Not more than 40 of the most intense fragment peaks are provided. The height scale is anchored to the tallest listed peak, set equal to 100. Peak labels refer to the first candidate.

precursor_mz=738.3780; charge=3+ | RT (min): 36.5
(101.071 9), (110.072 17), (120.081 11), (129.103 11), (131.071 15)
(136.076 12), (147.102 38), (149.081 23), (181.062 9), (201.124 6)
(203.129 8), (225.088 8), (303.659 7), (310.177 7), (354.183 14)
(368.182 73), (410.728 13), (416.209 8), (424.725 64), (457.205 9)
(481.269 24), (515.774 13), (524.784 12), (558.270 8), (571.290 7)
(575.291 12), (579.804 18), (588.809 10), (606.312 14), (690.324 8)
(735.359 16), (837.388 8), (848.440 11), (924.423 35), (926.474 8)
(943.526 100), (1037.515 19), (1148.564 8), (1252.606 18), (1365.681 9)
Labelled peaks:
310.177  y2 +YK
575.291  y4 +QH
690.324  y5 +D
837.388  y6 +F
924.423  y7 +S
1037.515  y8 +L
1252.606  y10 +SQ
1365.681  y11 +L
606.312  b5
303.659  b5^2
735.359  b6 +E
368.182  b6^2
848.440  b7 +L
424.725  b7^2
481.269  b8^2 +L
524.784  b9^2 +S
588.809  b10^2 +Q
129.103  y1-H2O
558.270  y4-NH3
416.209  b7-NH3^2
943.526  b8-H2O
515.774  b9-H2O^2
579.804  b10-H2O^2
101.071  a1
201.124  LS internal
110.072  Imm-H
120.081  Imm-F
136.076  Imm-Y
Top hit: QRPSHELLSQLSFDQHYK
Chance of being right: 0.99
PTMs: none; Calculated monoisotopic mass: 2212.1025 Da; Matched intensity: 78%; Source protein: [Pyruvate dehydrogenase (acetyl-transferring)] kinase 1, mitochondrial (PKP1, P40530); Location: 19-36; Species: Saccharomyces cerevisiae; Measured neutral mass: 2212.112 Da

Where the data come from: The biological source of the sample is Saccharomyces cerevisiae. The sample: material: mitochondria; genotype: fmp40 deletion; method: Orbitrap Exploris 480, DDA positive mode. enzyme=trypsin. Precursors were fragmented using HCD.